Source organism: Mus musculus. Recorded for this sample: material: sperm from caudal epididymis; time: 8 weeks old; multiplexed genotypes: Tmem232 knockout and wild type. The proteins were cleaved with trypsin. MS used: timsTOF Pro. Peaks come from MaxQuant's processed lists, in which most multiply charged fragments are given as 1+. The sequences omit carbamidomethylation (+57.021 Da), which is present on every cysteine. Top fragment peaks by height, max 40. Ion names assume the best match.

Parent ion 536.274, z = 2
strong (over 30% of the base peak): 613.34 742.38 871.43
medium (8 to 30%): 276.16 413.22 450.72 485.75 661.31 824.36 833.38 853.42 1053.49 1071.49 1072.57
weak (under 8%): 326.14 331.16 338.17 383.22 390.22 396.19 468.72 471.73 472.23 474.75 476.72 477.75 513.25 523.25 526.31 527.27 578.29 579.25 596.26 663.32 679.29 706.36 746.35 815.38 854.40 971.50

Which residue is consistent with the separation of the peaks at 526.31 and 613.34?
The difference is 87.03, which corresponds to serine (S), residue mass 87.03.

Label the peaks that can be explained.
  871.43 y7
  742.38 y6
  613.34 y5
  853.42 y7-H2O
  413.22 y3
  485.75 y8 2+
  276.16 y2
  396.19 y3-NH3
  526.31 y4
  527.27 prec-H2O 2+
  854.40 y7-NH3

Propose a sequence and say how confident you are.
TVEESLHTR 99%